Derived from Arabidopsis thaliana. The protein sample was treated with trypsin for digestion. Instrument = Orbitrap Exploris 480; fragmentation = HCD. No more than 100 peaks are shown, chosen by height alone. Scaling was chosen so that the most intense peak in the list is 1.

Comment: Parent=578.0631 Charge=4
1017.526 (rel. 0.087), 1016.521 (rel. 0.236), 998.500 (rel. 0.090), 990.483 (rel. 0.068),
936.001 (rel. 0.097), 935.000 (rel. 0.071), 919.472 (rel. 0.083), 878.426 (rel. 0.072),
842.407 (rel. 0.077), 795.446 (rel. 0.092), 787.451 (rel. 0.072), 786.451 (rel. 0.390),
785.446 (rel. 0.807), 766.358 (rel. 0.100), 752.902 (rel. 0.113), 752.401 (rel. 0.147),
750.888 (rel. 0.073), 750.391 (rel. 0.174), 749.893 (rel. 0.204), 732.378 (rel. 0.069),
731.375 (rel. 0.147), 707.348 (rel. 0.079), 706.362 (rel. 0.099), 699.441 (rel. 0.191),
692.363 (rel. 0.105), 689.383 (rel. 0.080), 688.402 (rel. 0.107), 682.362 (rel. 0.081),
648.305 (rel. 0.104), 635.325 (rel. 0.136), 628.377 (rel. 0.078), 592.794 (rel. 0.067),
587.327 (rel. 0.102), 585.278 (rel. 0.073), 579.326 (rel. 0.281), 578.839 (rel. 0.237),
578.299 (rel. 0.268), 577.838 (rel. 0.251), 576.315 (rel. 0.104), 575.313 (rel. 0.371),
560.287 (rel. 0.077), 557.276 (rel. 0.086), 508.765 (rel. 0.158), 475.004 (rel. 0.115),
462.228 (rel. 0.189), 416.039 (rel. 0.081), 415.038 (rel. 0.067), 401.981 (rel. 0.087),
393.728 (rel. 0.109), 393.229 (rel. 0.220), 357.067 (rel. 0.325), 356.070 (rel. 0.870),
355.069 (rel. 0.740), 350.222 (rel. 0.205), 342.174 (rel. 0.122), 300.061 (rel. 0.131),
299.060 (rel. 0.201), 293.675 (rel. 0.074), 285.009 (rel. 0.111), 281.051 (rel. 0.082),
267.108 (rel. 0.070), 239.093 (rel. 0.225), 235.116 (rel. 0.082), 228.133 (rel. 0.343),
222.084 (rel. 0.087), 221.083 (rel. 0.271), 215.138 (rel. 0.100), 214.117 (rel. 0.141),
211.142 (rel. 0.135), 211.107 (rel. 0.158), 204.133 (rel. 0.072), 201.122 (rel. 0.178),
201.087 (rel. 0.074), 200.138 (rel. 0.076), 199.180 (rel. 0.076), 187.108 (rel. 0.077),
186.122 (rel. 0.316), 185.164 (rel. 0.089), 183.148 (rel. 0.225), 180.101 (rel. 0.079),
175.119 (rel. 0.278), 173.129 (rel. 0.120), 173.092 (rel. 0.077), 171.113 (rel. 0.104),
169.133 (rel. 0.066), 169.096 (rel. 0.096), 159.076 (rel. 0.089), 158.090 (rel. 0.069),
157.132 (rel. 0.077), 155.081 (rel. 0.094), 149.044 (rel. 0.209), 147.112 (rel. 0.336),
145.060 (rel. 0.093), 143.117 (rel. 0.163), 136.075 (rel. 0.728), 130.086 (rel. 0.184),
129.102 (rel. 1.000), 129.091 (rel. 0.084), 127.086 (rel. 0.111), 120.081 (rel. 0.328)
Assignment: VQNVIEKPHNDHLPLLEASR
Posterior probability: 99%
Precursor mass error: -2.4 ppm
Intensity explained: 24%
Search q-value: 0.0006
Order not shown by the fragments: V1-Q2, I5-K7, P8-H12, E17-S19
Assignments: y1-NH3 at 158.090 | y1 at 175.119 | a2 at 200.138 | b2-NH3 at 211.107 | b2 at 228.133 | b3 at 342.174 | y7++ at 393.229 | y7++ isotope at 393.728 | y4 at 462.228 | y5 at 575.313 | y5 isotope at 576.315 | y6 at 688.402 | y12-H2O++ at 692.363 | b12++ at 706.362 | y13++ at 749.893 | y13++ isotope at 750.391 | y13++ 2nd isotope at 750.888 | y7 at 785.446 | y7 isotope at 786.451 | y7 2nd isotope at 787.451 | y16++ at 935.000